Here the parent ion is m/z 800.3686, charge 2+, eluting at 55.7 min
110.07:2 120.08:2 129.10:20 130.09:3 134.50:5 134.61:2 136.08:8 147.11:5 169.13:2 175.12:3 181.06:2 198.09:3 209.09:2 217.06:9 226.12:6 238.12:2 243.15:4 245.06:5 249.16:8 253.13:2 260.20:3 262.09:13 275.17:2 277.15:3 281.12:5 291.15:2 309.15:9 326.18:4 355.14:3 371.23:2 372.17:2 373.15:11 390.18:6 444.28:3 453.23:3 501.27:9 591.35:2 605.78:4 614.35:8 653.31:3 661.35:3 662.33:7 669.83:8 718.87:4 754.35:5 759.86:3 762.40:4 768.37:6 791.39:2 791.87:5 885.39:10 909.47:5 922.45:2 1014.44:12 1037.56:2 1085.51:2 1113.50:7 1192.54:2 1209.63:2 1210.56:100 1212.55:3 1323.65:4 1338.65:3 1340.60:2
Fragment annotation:
mz,ion
175.12,y1
453.23,y3
653.31,y5
754.35,y6
885.39,y7
1014.44,y8
1113.50,y9
1210.56,y10
605.78,y10(2+)
1338.65,y11
669.83,y11(2+)
262.09,b2
390.18,b3
1192.54,y10-18
198.09,b2-64
245.06,b2-17
372.17,b3-18
373.15,b3-17
768.37,precursor-64(2+)
243.15,internal NK
120.08,immonium F
Likeliest peptide: M[Oxidation]NKPVEMTAEMFR
Assignment confidence: near certain
Modified residues: oxidation on M1
Chemical formula: C67H110N18O21S3
Bond coverage: 9 of 12
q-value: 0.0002
Taxon: Segatella baroniae
Order not shown by the fragments: M1-N2, A9-E10, M11-F12

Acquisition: Species sampled: Segatella baroniae B14. The sample: strain: B14; material: cells; medium: M2-B. The digesting enzyme was trypsin. Mass spectrometer Q Exactive HF, fragmentation HCD.